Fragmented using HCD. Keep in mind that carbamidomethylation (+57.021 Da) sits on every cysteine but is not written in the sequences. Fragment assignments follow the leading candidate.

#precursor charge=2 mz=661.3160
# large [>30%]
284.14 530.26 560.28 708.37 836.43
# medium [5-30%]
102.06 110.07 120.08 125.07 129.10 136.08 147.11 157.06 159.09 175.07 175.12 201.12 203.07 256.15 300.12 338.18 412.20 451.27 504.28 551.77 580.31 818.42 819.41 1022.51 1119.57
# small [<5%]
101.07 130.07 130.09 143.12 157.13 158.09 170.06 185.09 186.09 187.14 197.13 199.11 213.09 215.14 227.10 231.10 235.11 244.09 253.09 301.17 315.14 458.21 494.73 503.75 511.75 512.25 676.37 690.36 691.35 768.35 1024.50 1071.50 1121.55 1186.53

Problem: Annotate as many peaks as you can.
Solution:
175.12 → y1
338.18 → y2
451.27 → y3
580.31 → y4
708.37 → y5
836.43 → y6
1022.51 → y7
511.75 → y7^2
1119.57 → y8
560.28 → y8^2
203.07 → b2
300.12 → b3
158.09 → y1-17
690.36 → y5-18
691.35 → y5-17
818.42 → y6-18
819.41 → y6-17
551.77 → y8-17^2
175.07 → a2
185.09 → DP-28 internal
213.09 → DP internal
256.15 → PW-28 internal
284.14 → PW internal
412.20 → PWQ internal
101.07 → Q immonium
102.06 → E immonium
136.08 → Y immonium
159.09 → W immonium
512.25 → y7^2 isotope

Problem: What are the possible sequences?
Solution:
1) SDPWQQELYR	0.99